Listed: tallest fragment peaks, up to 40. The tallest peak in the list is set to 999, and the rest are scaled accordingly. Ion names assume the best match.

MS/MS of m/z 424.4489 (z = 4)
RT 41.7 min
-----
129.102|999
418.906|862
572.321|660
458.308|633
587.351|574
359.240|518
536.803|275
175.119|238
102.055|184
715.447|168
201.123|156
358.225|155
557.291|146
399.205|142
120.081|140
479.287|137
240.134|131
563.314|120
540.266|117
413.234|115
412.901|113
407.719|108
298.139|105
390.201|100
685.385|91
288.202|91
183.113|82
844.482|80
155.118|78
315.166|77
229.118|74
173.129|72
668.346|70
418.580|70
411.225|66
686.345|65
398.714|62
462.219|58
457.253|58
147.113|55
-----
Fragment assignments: 102.06: immonium E | 175.12: y1 | 201.12: a2 | 229.12: b2 | 298.14: b3-H2O | 315.17: y5++ | 411.23: b4-H2O
Rank 1: VESLC[+57.0215]EHNPM[+15.9949]LGHR
Assignment confidence: uncertain
Neutral mass: 1693.766 Da
Probably co-isolated: KADLEKEVALR (3+), giving 288.20: y2 | 359.24: y3 | 458.31: y4 | 557.29: b5 | 587.35: y5 | 685.39: b6 | 715.45: y6

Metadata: The digestion used trypsin. Instrument: Orbitrap Exploris 480; fragmentation: HCD.